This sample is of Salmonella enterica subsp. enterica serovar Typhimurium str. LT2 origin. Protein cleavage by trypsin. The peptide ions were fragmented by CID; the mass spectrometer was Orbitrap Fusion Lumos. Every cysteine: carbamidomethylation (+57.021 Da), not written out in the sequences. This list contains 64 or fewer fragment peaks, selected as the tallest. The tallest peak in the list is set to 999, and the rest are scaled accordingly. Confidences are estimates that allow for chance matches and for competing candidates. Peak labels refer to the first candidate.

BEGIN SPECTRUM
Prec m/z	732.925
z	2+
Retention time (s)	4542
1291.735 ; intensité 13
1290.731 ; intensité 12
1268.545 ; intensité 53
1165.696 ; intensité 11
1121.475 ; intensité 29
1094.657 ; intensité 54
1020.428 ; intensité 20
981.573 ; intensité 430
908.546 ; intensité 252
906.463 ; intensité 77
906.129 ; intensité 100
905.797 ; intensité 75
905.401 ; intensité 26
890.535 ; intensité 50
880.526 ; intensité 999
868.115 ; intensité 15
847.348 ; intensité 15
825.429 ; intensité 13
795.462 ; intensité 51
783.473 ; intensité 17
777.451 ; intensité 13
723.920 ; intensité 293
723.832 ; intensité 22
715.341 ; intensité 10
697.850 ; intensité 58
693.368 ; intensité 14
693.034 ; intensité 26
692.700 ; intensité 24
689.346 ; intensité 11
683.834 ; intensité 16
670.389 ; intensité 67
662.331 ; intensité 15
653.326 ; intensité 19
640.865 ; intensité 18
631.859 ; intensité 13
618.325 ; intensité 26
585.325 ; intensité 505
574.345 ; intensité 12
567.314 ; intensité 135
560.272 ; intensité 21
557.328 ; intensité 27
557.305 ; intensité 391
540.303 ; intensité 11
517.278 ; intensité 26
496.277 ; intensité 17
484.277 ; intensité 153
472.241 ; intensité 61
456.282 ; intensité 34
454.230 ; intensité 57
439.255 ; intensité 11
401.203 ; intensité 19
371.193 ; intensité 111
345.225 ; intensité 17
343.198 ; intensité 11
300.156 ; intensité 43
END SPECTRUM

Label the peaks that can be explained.
- y3, 345.23
- y5, 557.31
- y6, 670.39
- y7, 783.47
- y8, 880.53
- y9, 981.57
- y10, 1094.66
- y11, 1165.70
- y12^2, 640.87
- b3, 300.16
- b4, 371.19
- b5, 484.28
- b6, 585.33
- b8, 795.46
- b9, 908.55
- b13, 1290.73
- y11-H2O^2, 574.35
- y12-H2O^2, 631.86
- b6-H2O, 567.31
- b8-H2O, 777.45
- b9-H2O, 890.54
- a4, 343.20
- a5, 456.28
- a6, 557.33
- parent-H2O^2, 723.92
- int(DALT), 401.20
- int(LLPD), 439.26
- b13 isotope, 1291.74

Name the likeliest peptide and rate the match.
AIDALTPLLPDGIR
P(correct): 0.99

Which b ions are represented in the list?
b3, b4, b5, b6, b8, b9 and b13.

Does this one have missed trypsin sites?
Zero.